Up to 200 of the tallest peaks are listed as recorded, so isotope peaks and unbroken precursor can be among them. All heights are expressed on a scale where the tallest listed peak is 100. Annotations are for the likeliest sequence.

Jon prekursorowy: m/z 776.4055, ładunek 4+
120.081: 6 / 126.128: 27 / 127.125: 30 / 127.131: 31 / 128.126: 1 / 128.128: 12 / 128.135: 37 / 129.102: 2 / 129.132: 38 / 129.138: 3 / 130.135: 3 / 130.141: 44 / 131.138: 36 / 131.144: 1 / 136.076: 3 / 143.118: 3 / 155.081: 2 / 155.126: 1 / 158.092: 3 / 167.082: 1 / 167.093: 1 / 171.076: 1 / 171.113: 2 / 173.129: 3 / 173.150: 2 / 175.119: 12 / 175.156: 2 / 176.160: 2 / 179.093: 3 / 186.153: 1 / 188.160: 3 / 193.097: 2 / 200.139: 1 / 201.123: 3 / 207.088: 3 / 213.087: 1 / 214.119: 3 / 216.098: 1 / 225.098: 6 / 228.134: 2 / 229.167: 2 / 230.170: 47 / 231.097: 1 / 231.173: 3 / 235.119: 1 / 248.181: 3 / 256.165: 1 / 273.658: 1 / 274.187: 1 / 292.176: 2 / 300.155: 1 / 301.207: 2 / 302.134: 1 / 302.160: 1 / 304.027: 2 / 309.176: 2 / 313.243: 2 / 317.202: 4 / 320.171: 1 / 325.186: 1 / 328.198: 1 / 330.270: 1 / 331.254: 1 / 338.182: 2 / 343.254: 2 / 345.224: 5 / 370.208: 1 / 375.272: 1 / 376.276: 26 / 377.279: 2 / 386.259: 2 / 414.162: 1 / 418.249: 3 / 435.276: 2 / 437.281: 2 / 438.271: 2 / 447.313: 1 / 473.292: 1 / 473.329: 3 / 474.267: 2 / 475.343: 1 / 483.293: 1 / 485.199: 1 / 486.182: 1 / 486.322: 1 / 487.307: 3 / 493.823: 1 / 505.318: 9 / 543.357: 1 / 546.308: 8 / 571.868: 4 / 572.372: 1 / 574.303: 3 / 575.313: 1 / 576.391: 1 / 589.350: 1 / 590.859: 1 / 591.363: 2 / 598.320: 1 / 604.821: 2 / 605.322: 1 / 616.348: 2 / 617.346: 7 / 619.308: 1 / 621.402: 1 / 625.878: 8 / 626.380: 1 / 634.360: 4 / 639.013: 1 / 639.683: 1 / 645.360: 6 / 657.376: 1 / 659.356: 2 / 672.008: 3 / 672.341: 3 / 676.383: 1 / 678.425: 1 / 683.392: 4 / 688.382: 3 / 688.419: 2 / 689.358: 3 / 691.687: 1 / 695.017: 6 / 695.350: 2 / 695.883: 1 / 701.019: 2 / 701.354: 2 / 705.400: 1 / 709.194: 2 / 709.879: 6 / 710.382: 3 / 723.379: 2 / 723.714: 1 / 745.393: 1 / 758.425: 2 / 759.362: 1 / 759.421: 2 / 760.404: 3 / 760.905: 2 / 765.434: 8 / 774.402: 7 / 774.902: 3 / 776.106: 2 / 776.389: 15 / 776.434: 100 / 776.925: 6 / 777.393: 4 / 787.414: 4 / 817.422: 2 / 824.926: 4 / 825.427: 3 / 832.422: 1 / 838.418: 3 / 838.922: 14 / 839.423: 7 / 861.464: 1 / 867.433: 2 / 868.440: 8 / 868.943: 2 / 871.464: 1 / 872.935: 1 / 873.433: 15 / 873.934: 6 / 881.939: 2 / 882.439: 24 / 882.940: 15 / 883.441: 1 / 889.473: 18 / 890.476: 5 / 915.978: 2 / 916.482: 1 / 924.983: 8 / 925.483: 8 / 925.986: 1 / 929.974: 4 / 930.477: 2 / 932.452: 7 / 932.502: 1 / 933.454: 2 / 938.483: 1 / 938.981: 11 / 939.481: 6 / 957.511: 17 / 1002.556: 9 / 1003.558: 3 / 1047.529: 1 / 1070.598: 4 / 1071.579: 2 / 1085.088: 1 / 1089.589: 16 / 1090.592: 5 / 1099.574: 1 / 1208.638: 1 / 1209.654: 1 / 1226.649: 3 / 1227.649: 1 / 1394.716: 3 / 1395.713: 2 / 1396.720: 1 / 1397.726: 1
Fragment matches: intact tag (230.170), tag reporter (130.141), tag reporter (129.132), tag reporter (128.135), tag reporter (131.138), tag reporter (127.131), tag reporter (127.125), tag reporter (126.128), b12^2 (882.439), y8 (889.473), y10 (1089.589), b12-H2O^2 (873.433), b12^2 iso1 (882.940), b11^2 (838.922), y1 (175.119), tag reporter (128.128), b13^2 (938.981), y9 (1002.556), b3 (546.308), b7 (932.452), b10^2 (774.402), b4 (617.346), b11^2 iso1 (839.423), b13^2 iso1 (939.481), b12-H2O^2 iso1 (873.934), b9^2 (709.879), b8^2 (645.360), internal HS (225.098), y10 iso1 (1090.592), y8 iso1 (890.476), y3 (345.224), b13-H2O^2 (929.974), b1 (317.202), tag reporter (129.138), y1-NH3 (158.092), internal SL-CO (173.129), b5 (688.382), b14^3 (672.008), b9^2 iso1 (710.382), y6 (689.358), internal K(tmt)E (487.307), y11 (1226.649), internal AV-CO (143.118), y9 iso1 (1003.558), b10^2 iso1 (774.902), intact tag iso1 (231.173), internal HS-H2O (207.088), tag reporter (130.135), internal SL (201.123), b14^3 iso1 (672.341), b2 (418.249), b13-H2O^2 iso1 (930.477), internal AV (171.113), b6 (817.422), b15^3 (701.019), b15^3 iso1 (701.354), y4 (474.267), internal K(tmt)EE (616.348), internal SLH (338.182), b7 iso1 (933.454), y10-H2O (1071.579), y11-H2O^2 (604.821), internal K(tmt)EEE (745.393), y11-H2O (1208.638), b12^2 iso2 (883.441), a4 (589.350), y5 (575.313), internal TE-H2O (213.087), y11 iso1 (1227.649), internal TEA (302.134), internal EAV (300.155), internal SLH-H2O (320.171), internal TE (231.097), y7-NH3 (759.362), internal NT (216.098), internal DK(tmt) (473.292), y2 (274.187), tag reporter (131.144), y8-H2O (871.464), tag reporter (128.126), y11-H2O^2 iso1 (605.322), y3-NH3 (328.198)
Candidate: (tmt)-STQAAEDK(tmt)EEESLHSIISNTEAVR, 99%
Calculated mass: 3101.5882 Da
Error: +1.5 ppm
Share of listed intensity explained: 61%
Backbone bonds with an ion: 22 of 23
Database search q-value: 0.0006
Protein's organism: Mus musculus
Order taken from the database: I17-S18

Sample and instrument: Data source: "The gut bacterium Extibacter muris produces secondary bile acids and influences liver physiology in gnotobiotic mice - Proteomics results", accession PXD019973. Sample origin: Mus musculus. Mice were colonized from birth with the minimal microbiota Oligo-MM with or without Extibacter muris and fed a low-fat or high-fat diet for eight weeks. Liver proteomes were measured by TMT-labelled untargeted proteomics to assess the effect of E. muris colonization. The sample: material: liver. The peptides result from digestion with trypsin. Instrument = Q Exactive HF.